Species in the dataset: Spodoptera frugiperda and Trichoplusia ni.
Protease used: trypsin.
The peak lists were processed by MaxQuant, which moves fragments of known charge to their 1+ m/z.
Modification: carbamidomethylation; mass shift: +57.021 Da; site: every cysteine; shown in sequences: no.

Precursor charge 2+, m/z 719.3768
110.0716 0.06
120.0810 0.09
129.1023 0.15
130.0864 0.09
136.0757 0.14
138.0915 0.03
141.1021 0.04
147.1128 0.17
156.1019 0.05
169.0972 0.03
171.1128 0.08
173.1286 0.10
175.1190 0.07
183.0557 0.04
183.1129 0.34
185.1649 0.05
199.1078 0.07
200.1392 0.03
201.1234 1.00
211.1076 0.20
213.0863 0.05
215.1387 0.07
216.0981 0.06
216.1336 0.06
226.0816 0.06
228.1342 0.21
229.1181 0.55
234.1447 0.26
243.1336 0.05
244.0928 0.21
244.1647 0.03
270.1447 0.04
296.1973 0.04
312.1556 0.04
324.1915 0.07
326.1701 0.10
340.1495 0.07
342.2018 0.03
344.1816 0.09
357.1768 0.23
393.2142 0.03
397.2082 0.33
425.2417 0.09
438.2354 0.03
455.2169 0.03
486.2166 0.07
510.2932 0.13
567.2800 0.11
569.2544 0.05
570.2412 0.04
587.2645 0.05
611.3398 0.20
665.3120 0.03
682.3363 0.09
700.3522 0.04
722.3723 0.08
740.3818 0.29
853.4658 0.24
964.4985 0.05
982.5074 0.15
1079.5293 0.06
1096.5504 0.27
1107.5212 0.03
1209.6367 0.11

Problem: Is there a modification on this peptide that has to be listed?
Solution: Negative.

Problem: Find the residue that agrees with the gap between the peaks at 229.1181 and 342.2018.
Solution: Observed 113.0837, residue mass 113.0841, matched to leucine or isoleucine (L/I).

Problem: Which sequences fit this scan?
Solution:
- EVINEIETLYSK (very high, 99%)

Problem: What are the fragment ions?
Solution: {"y1-H2O": 129.10, "y1-NH3": 130.09, "imm Y": 136.08, "y1": 147.11, "internal IN-CO": 200.14, "a2": 201.12, "b2-H2O": 211.11, "internal TL": 215.14, "internal NE-CO": 216.10, "y2-H2O": 216.13, "internal NE-H2O": 226.08, "internal IN": 228.13, "b2": 229.12, "y2": 234.14, "internal EI": 243.13, "internal NE": 244.09, "b3-H2O": 324.19, "internal IET-H2O": 326.17, "b3": 342.20, "internal IET": 344.18, "internal INE": 357.18, "y3": 397.21, "b4-H2O": 438.24, "internal NEIE": 486.22, "y4": 510.29, "b5-H2O": 567.28, "y5": 611.34, "y6-H2O": 722.37, "y6": 740.38, "y7": 853.47, "y8-H2O": 964.50, "y8": 982.51, "y9-NH3": 1079.53, "y9": 1096.55, "y10": 1209.64}

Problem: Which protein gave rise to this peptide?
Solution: SFRICE_011687 (SFRICE_011687, A0A2H1VPP1, Spodoptera frugiperda), residues 366 to 377; it is shared, with other genes numbering 1.

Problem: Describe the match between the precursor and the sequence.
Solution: The theoretical value, m/z 719.3772, yields a relative error of -0.6 ppm.

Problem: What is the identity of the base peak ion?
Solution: The peak at m/z 201.1234 is assigned to a2, which represents the first 2 residues (EV), charge 1+, minus CO.